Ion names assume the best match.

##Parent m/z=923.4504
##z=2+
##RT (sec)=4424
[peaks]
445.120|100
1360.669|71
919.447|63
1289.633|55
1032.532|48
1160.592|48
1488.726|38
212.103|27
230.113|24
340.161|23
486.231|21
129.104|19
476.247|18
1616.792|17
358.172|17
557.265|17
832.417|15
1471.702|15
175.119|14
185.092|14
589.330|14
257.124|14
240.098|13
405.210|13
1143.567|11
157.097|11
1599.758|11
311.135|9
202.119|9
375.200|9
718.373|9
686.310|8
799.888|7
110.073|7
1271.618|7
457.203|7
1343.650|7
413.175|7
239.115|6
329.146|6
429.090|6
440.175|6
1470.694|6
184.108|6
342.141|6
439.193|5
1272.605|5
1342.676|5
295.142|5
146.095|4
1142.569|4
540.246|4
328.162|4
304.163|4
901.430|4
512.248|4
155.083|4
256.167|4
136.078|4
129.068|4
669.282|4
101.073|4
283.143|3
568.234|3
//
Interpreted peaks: {"101.073": "a1", "129.068": "b1", "175.119": "y1", "202.119": "a2", "212.103": "b2-H2O", "230.113": "b2", "257.124": "int QQ", "304.163": "y2", "311.135": "int QAE-H2O", "328.162": "int QQA", "329.146": "int QAE", "340.161": "b3-H2O", "358.172": "b3", "405.210": "y3", "457.203": "int QQAE", "476.247": "y4", "486.231": "b4", "540.246": "b5-NH3", "557.265": "b5", "589.330": "y5", "669.282": "b6-NH3", "686.310": "b6", "718.373": "y6", "799.888": "y14-H2O++", "832.417": "y7", "901.430": "y8-H2O", "919.447": "y8", "1032.532": "y9", "1143.567": "y10-NH3", "1160.592": "y10", "1271.618": "y11-H2O", "1272.605": "y11-NH3", "1289.633": "y11", "1343.650": "y12-NH3", "1360.669": "y12", "1471.702": "y13-NH3", "1488.726": "y13", "1599.758": "y14-NH3", "1616.792": "y14"}
Candidates, best first: {"(cam)-ATQQAEQLSNELATER": "moderate, 80%"}

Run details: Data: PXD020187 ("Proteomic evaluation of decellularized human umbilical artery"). The sample analysed here came from Homo sapiens. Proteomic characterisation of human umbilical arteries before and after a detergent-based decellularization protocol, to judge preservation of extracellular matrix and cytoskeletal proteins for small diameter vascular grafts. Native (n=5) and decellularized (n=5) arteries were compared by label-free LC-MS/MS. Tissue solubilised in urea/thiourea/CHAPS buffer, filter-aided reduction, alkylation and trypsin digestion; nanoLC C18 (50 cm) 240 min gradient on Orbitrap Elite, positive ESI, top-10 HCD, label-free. Sample details: material: umbilical artery; treatment: native (not decellularized). Enzymatic digestion was performed using trypsin. Precursor fragmentation: HCD.